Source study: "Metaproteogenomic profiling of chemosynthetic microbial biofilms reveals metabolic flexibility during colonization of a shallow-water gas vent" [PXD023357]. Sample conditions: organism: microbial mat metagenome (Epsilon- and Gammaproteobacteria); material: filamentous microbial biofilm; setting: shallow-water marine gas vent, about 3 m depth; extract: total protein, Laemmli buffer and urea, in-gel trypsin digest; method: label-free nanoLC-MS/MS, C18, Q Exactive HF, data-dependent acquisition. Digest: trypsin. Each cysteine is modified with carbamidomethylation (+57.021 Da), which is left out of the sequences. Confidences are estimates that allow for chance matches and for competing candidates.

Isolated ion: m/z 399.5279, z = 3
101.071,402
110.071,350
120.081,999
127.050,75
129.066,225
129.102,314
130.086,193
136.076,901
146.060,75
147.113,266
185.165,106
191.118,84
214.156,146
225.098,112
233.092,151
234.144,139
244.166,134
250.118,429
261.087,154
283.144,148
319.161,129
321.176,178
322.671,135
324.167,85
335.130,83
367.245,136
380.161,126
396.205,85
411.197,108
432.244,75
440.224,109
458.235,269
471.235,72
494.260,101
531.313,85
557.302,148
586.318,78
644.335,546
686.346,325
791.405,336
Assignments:
147.113: y1
234.144: y2
321.176: y3
458.235: y4
557.302: y5
644.335: y6
322.671: y6++
791.405: y7
396.205: y7++
129.066: b2
129.102: y1-H2O
130.086: y1-NH3
440.224: y4-H2O
225.098: b3-H2O
101.071: a2
324.167: int SVH
411.197: int SVHS
471.235: int FSVH
110.071: H immonium
120.081: F immonium
136.076: Y immonium
Hits:
  GANYFSVHSSK | almost certain
Chemical formula: C53H77N15O17 | Calculated monoisotopic mass: 1195.5622 Da | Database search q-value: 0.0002